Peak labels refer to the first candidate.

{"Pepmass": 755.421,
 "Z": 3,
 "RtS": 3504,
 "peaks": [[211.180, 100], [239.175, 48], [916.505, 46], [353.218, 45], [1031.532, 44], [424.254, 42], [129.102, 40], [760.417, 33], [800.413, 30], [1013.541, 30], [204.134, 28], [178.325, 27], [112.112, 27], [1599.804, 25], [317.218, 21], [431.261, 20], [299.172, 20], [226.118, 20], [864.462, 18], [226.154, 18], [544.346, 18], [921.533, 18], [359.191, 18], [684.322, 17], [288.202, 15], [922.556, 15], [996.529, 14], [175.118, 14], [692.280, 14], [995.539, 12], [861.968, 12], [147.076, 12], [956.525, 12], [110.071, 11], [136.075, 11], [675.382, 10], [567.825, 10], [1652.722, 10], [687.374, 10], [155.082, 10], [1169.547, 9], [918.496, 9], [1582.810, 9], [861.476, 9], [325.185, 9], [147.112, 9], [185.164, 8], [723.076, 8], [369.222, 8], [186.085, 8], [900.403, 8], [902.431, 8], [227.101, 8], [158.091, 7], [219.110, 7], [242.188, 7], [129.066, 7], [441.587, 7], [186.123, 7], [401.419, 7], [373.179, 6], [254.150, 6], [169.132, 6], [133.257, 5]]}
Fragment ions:
mz,ion
211.180,a2
239.175,b2
916.505,y9
353.218,b3
1031.532,y10
424.254,b4
129.102,y1-H2O
760.417,y7
800.413,y15^2
1013.541,y19^2
204.134,y2
1599.804,y15
317.218,y3
431.261,y4
299.172,int LNA
864.462,y16^2
226.154,int KP
544.346,y5
684.322,int PEKDVD
956.525,y18^2
567.825,b10^2
687.374,y13^2
1582.810,y15-NH3
147.112,y1
186.085,int NA
227.101,int PE
158.091,int NA-CO
242.188,int LK
186.123,y2-H2O
Top hit: [Delta:H(2)C(2)]-VLNALKPEKDVDGVTDINLGK [highly likely, 85%]
Modified residues: an acetaldehyde adduct on the N-terminus
Theoretical neutral mass: 2263.2424 Da
Intensity explained: 65%
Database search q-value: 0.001
Measured neutral mass: 2263.241 Da
Stretches of unproven order: V1-L2, P7-E8, K9-D10, G13-V14, T15-D16

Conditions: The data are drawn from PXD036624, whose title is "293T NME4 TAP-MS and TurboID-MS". The sample material stems from Homo sapiens. Experimental condition: strain: HEK293T; material: cells; treatment: bait: NME4. The proteins were cleaved with trypsin. The spectra come from Q Exactive HF, and fragmentation was by HCD.